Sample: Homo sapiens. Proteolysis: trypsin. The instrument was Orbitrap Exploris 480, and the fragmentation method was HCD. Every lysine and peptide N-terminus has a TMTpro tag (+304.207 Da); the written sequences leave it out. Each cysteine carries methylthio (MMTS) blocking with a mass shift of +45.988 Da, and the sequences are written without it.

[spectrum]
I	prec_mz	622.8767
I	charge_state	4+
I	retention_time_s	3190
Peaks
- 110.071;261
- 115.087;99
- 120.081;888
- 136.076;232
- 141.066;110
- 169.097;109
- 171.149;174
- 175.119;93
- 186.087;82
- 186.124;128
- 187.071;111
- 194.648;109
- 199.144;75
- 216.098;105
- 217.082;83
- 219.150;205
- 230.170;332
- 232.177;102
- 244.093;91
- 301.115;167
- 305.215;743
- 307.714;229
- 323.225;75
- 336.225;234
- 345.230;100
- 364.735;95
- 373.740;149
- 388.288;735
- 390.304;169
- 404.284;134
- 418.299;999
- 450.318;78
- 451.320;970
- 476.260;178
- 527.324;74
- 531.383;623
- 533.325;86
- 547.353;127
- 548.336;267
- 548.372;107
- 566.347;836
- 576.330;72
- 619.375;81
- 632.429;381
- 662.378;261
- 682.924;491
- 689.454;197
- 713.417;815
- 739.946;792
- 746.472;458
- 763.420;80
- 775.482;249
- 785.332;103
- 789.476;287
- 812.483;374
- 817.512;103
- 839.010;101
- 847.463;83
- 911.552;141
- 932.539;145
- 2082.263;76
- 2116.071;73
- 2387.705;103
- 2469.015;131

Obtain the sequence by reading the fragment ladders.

Since the precursor at m/z 622.8767 has charge 4+, its neutral mass is 2487.478 Da.

y-ion ladder, read starting at the C-terminus, from H2O plus a proton (19.018):
y1 451.320: +432.302 = K(+304.21)
y2 566.347: +115.027 = D
y3 713.417: +147.070 = F
y4 812.483: +99.066 = V
y5 911.552: +99.069 = V
From the end of the y ladder to the whole peptide (MH+): 1576.93 = an open gap

With a proton (1.007) as the starting point, the b ladder from the N-terminus reads:
b1 418.299: +417.292 = L/I with the terminal +304.21
b2 531.383: +113.084 = L/I
b3 632.429: +101.046 = T
b4 689.454: +57.025 = G
b5 746.472: +57.018 = G
b6 817.512: +71.040 = A
b7 932.539: +115.027 = D

b 932.539 plus y 911.552 differs from the neutral mass plus two protons by 645.40 = an open gap

These steps get as far as LLTGGAD(645.40 Da)VVFDK, leaving the gaps open. Leu and Ile weigh the same, so both are written L.

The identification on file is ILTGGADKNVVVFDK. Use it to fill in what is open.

The gap of 645.40 is K(+304.21)NV, calculated 645.413.
Its calculated mass is 2487.488 Da, and the precursor gives 2487.478.

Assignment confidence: 99%
Ion assignments: 451.320 [y1 +K], 566.347 [y2 +D], 713.417 [y3 +F], 812.483 [y4 +V], 911.552 [y5 +V], 418.299 [b1 +I], 531.383 [b2 +L], 632.429 [b3 +T], 689.454 [b4 +G], 746.472 [b5 +G], 817.512 [b6 +A], 932.539 [b7 +D], 682.924 [b8^2 +K], 739.946 [b9^2 +N], 789.476 [b10^2 +V], 839.010 [b11^2 +V], 548.336 [y2-H2O], 390.304 [a1], 171.149 [int. VV-CO], 186.087 [int. GGA], 187.071 [int. AD], 199.144 [int. VV], 216.098 [int. TGG], 244.093 [int. GAD], 301.115 [int. GGAD], 547.353 [int. KN], 619.375 [int. ADK], 662.378 [int. DKN], 120.081 [imm. F], 305.215 [tag ion]